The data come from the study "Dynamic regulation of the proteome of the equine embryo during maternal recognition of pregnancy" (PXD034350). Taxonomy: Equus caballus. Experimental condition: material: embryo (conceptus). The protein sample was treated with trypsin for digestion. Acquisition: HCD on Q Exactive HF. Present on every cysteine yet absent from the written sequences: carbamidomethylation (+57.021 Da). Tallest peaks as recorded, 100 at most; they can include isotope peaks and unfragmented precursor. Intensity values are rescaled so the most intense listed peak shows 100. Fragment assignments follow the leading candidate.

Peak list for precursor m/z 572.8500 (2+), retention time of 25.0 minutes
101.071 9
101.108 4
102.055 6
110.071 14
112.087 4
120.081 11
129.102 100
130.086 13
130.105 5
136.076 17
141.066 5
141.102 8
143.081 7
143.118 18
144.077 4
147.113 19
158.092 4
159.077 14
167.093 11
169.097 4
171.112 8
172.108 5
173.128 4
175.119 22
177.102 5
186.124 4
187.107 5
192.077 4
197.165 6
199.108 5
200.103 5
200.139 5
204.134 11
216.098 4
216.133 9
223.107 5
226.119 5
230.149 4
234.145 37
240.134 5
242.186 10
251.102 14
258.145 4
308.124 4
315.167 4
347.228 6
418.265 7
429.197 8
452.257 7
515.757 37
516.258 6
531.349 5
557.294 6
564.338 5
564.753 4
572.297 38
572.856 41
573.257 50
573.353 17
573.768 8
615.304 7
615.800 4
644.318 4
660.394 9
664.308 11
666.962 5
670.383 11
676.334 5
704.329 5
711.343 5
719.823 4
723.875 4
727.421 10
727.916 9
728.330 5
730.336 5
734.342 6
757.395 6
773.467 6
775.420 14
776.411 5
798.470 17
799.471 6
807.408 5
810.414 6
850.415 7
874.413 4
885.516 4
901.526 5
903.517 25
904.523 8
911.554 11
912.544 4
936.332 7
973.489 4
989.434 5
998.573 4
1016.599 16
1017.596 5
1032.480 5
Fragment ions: y1-H2O 129.102, y2 234.145, y8 903.517, y1 147.113, b7 798.470, y9 1016.599, y7 775.420, y1-NH3 130.086, b8 911.554, b2 242.186, y2-H2O 216.133, y6 660.394, y8 M+1 904.523, int DELA 429.197, y8++ 452.257, y4 418.265, imm(E) 102.055, b7 M+1 799.471, y3 347.228, y9 M+1 1017.596, y1-H2O M+1 130.105, precursor-NH3++ 564.338, y5 531.349, b9 998.573, y8-H2O 885.516, a1 101.108
Possible sequences:
1. KLKDELAISK | 99%
Calculated monoisotopic mass: 1143.6863 Da
Matched intensity: 36%
Measured neutral mass: 1143.685 Da
Order taken from the database: none